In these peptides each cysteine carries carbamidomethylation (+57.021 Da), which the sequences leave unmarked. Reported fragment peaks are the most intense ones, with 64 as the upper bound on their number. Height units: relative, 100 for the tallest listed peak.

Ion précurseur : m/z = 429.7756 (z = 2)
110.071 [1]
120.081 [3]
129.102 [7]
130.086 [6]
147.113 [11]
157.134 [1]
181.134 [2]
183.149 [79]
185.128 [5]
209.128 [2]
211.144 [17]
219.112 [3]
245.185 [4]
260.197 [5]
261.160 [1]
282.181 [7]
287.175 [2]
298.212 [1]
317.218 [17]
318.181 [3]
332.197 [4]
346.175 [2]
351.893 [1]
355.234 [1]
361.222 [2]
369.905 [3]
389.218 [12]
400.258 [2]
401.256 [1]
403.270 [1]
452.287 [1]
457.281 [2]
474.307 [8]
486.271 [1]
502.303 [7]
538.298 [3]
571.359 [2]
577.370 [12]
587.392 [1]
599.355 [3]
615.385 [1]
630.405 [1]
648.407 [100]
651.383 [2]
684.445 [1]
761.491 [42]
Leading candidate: PIAFLGLK, high, 99%
Modified residues: none | Elemental formula: C43H71N9O9 | Calculated mass: 857.5375 Da | Error: -1.0 ppm | Cleavages seen: 6 of 7 | Precursor neutral mass: 857.537 Da
Interpreted peaks:
| m/z | ion |
|---|---|
| 648.407 | y6+ |
| 183.149 | a2+ |
| 761.491 | y7+ |
| 211.144 | b2+ |
| 317.218 | y3+ |
| 577.370 | y5+ |
| 389.218 | internal AFLG |
| 147.113 | y1+ |
| 129.102 | y1-H2O+ |
| 282.181 | b3+ |
| 130.086 | y1-NH3+ |
| 260.197 | y2+ |
| 185.128 | internal IA |
| 332.197 | internal IAF |
| 599.355 | b6+ |
| 219.112 | internal AF |
| 318.181 | internal FLG |
| 120.081 | Imm-F |
| 571.359 | a6+ |
| 157.134 | internal IA-CO |
| 261.160 | internal FL |

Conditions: Sample conditions: run type: standard; material: synthetic tryptic peptide pool. The spectra come from Orbitrap Fusion ETD, and fragmentation was by HCD. Sample: chemically synthesised peptides.